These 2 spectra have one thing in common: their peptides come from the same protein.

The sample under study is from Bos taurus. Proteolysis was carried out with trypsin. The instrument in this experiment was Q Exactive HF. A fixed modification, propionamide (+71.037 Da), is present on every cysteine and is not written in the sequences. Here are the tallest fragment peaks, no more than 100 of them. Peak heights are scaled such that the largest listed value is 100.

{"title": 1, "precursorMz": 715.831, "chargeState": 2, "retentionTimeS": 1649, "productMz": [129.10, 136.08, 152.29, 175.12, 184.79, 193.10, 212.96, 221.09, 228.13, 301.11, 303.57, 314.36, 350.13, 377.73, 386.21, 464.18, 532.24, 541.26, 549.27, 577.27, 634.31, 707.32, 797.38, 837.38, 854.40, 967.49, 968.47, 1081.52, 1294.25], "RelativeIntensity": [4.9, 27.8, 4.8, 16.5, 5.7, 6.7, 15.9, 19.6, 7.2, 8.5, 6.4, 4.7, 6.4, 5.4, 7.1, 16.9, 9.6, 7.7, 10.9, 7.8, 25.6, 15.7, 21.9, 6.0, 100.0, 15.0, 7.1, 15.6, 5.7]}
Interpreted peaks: 136.08: immonium Y; 175.12: y_1; 193.10: a_2; 221.09: b_2; 228.13: internal-NI; 301.11: internal-GEN; 350.13: b_3; 464.18: b_4; 541.26: y_9 2+; 549.27: a_5; 577.27: b_5; 634.31: y_5; 707.32: parent-NH3 2+; 797.38: y_6; 837.38: y_7-NH3; 854.40: y_7; 1081.52: y_9
Match: YGENIGYSEKDR, probability 99%

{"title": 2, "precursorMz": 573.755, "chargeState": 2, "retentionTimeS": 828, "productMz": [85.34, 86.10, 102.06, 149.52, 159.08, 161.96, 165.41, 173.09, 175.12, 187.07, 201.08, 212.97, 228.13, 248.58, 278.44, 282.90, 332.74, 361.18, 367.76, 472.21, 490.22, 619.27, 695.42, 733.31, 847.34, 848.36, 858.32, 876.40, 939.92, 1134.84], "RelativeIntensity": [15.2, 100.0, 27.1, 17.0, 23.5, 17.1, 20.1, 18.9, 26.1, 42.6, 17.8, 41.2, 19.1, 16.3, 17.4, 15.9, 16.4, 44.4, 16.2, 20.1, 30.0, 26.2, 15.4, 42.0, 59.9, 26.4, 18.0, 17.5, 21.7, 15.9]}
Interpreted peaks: 86.10: immonium L/I; 102.06: immonium E; 159.08: a_2; 175.12: y_1; 187.07: b_2; 228.13: internal-LN; 361.18: y_3; 472.21: y_4-H2O; 490.22: y_4; 619.27: y_5; 733.31: y_6; 847.34: y_7
Match: GELNNEQ(deam)GER, probability 98%

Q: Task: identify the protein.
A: Sodium/potassium-transporting ATPase subunit beta (ATP1B1, G3MWR4).

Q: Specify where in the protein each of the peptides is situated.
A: GELNNEQGER (137-146), YGENIGYSEKDR (279-290).

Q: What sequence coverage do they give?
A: 22 of 303 residues covered (7%).